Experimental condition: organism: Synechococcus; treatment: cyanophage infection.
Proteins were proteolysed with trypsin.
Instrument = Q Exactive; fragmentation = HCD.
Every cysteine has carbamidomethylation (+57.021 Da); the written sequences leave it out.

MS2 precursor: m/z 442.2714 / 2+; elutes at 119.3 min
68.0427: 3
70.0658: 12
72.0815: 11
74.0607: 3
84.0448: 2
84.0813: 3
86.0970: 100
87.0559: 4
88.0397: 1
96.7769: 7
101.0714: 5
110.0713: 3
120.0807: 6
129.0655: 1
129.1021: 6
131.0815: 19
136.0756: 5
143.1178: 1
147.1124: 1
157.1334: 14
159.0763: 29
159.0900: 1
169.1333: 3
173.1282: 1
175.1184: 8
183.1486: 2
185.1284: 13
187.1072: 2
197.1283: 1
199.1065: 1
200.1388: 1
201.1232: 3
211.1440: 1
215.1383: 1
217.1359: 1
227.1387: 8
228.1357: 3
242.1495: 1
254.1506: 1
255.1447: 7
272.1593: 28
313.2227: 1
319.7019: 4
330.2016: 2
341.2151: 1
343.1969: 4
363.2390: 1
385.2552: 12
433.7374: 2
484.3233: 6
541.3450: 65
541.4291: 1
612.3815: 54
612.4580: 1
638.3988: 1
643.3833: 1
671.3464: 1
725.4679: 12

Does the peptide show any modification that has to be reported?
The answer is no.

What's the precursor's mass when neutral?
From (m/z − 1.00728) × 2 we get 882.528 Da.

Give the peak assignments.
175.1184 -> y1 +R, 385.2552 -> y3 +LP, 484.3233 -> y4 +V, 541.3450 -> y5 +G, 725.4679 -> y7 +LA, 363.2390 -> y7^2, 159.0763 -> b2 +SA, 272.1593 -> b3 +L, 343.1969 -> b4 +A, 255.1447 -> y2-NH3, 254.1506 -> b3-H2O, 131.0815 -> a2, 101.0714 -> int AG-CO, 129.0655 -> int AG, 157.1334 -> int AL-CO, 183.1486 -> int LP-CO, 185.1284 -> int AL, 211.1440 -> int LP, 228.1357 -> int AGV, 242.1495 -> int LAG, 341.2151 -> int LAGV, 70.0658 -> Imm-P, 72.0815 -> Imm-V, 86.0970 -> Imm-L/I

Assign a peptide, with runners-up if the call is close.
1) SALAGVLPR (firm, 99%)

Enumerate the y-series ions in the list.
y1, y3, y4, y5 and y7.

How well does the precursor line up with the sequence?
Referenced to the computed m/z of 442.2716, the error is -0.5 ppm.

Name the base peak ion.
m/z 86.0970: Imm-L/I, the immonium ion of leucine or isoleucine.

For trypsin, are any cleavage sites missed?
No missed cleavages.